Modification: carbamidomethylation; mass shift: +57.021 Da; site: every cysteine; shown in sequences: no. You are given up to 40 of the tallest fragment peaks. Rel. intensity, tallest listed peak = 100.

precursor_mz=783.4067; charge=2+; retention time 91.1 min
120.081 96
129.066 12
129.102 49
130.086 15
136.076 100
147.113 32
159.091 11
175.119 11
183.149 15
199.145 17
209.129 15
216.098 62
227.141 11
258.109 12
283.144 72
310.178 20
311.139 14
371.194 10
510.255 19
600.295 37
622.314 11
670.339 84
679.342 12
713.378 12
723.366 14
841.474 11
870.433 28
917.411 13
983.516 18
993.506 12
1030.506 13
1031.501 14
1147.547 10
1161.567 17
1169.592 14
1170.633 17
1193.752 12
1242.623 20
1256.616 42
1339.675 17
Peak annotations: 147.113 y1 +K; 310.178 y2 +Y; 1242.623 y11; 1339.675 y12 +P; 670.339 y12²⁺; 227.141 b2 +(+26.02)-LS; 129.102 y1-H2O; 130.086 y1-NH3; 209.129 b2-H2O; 199.145 a2; 120.081 immonium F; 136.076 immonium Y
Candidates, best first:
1) (+26.02)-LSPPNADFGFALYK (speculative, 35%)

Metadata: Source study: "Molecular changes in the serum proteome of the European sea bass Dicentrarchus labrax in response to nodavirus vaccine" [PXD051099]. This sample is of Dicentrarchus labrax origin. The peptides result from digestion with trypsin. Acquisition instrument: Orbitrap Exploris 480.